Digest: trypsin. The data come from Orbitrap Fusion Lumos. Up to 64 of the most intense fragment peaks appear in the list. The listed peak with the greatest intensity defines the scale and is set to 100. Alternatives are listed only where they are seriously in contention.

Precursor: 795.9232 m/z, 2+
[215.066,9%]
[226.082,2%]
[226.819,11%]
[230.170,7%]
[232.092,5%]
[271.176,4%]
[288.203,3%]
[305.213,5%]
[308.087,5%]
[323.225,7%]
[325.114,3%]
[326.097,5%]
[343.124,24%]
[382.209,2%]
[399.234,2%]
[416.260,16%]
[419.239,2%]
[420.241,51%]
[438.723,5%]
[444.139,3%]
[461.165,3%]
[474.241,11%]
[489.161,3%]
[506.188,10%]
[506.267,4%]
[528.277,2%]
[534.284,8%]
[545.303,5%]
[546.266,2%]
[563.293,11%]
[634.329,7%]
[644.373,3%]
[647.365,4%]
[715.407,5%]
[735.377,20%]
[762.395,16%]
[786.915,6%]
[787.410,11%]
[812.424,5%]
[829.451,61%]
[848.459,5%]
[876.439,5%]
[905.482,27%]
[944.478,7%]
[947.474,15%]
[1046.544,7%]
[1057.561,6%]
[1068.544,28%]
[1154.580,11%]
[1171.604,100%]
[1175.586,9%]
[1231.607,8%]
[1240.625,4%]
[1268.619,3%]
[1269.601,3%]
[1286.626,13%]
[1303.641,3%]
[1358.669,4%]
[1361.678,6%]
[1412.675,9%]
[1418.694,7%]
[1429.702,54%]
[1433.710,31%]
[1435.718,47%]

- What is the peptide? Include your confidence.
  1. [TMTpro]-N[Deamidated]NLDNAVEQLR - 99%

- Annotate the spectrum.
  y2-NH3 (271.18), y2 (288.20), whole tag (305.21), y3-NH3 (399.23), y3 (416.26), b1 (420.24), y4-NH3 (528.28), b2 (534.28), y4 (545.30), y5 (644.37), b3 (647.37), y6 (715.41), b4 (762.40), parent-H2O++ (786.92), parent-NH3++ (787.41), y7-NH3 (812.42), y7 (829.45), b5 (876.44), y8 (944.48), b6 (947.47), b7 (1046.54), y9 (1057.56), y10-NH3 (1154.58), y10 (1171.60), b8 (1175.59), b9-NH3 (1286.63), b9 (1303.64)